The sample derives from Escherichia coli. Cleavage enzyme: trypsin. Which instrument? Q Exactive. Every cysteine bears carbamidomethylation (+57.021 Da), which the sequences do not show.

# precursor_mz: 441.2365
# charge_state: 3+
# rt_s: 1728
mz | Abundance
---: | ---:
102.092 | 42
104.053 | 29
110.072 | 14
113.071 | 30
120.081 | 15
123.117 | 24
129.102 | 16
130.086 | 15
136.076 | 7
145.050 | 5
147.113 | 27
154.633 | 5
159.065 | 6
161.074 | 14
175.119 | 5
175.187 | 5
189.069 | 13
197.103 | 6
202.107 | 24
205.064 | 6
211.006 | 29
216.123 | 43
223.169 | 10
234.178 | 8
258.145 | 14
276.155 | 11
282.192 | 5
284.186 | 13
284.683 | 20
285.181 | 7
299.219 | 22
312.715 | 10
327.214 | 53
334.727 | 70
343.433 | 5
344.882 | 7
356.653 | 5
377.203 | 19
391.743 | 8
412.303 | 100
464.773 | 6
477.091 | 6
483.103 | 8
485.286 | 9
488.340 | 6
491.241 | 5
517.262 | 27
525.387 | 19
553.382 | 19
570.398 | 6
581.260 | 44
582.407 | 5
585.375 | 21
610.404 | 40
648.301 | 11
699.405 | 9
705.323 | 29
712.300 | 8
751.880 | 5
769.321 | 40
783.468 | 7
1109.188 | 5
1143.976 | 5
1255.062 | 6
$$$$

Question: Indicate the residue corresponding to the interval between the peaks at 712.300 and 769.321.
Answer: Measured gap 57.021 versus residue mass 57.021: a match to glycine (G).

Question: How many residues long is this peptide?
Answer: 12 residues in total.

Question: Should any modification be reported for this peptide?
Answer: Yes. Mods: oxidation on M9.

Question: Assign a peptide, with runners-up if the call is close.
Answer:
1. RGLLIGMGM[Oxidation]TEK (confident)

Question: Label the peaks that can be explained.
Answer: [(147.113, "y1+"), (276.155, "y2+"), (377.203, "y3+"), (581.260, "y5+"), (712.300, "y6+"), (356.653, "y6++"), (769.321, "y7+"), (327.214, "b3+"), (553.382, "b5+"), (610.404, "b6+"), (129.102, "y1-H2O+"), (130.086, "y1-NH3+"), (258.145, "y2-H2O+"), (517.262, "y5-CH4SO+"), (648.301, "y6-CH4SO+"), (705.323, "y7-CH4SO+"), (197.103, "b2-NH3+"), (299.219, "a3+"), (525.387, "a5+"), (582.407, "a6+"), (104.053, "immonium M")]

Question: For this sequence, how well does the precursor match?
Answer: Compared with the calculated m/z (441.2371), the error amounts to -1.3 ppm.

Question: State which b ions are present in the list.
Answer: b3, b5 and b6.

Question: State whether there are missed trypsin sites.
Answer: 1, C-terminal to R1.